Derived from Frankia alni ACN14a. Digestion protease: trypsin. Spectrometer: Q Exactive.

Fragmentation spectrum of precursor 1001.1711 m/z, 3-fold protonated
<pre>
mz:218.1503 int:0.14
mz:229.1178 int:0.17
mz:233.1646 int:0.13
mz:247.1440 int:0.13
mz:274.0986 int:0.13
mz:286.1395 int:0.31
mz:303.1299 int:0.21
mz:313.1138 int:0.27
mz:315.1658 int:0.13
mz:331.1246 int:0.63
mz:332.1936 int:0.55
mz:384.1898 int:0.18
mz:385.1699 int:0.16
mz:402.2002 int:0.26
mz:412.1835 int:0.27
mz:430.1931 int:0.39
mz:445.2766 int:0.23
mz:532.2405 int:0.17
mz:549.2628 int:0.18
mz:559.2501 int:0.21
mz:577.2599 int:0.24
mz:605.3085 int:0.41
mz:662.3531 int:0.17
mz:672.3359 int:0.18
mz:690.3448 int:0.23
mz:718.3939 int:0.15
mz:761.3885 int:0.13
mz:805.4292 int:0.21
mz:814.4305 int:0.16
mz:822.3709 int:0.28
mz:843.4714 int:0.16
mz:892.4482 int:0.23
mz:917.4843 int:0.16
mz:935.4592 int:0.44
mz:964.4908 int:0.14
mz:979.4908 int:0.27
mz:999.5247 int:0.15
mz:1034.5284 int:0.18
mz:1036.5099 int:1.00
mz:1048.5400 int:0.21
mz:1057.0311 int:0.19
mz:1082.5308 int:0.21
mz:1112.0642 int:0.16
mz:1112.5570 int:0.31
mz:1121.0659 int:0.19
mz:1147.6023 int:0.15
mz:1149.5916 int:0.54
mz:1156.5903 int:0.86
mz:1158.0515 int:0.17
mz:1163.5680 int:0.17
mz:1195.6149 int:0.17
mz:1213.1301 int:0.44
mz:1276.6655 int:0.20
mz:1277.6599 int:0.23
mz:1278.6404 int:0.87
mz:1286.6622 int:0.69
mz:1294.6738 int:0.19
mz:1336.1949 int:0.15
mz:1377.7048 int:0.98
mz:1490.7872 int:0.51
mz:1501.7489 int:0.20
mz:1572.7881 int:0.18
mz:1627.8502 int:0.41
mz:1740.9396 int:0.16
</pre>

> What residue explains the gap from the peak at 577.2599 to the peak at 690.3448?
The residue matching the gap of 113.0849 is leucine or isoleucine (L/I), residue mass 113.0841.

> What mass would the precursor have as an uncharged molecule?
First m/z − 1.00728, then × 3: 3000.491 Da.

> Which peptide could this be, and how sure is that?
GSGEVFLAQDAADLHIVELGSSSLC(cam)INAK
Conf.: confident

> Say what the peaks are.
1036.5099: y10
1377.7048: y13
1278.6404: y12
1156.5903: y22 2+
1286.6622: y24 2+
331.1246: b4
332.1936: y3
1149.5916: y11
1490.7872: y14
1213.1301: y23 2+
605.3085: y5
1627.8502: y15
430.1931: b5
286.1395: int GEV
1112.5570: y21-NH3 2+
979.4908: y9
313.1138: b4-H2O
412.1835: b5-H2O
402.2002: a5
577.2599: b6
892.4482: y8
445.2766: y4
690.3448: b7
1277.6599: y24-H2O 2+
559.2501: b6-H2O
805.4292: y7
303.1299: a4
1057.0311: y20 2+
1121.0659: y21 2+
672.3359: b7-H2O
662.3531: a7
229.1178: int EV
1112.0642: y21-H2O 2+
1740.9396: y16
814.4305: y15 2+
718.3939: y6
1336.1949: y25 2+
999.5247: y19 2+
218.1503: y2
247.1440: int VF
761.3885: b8
315.1658: y3-NH3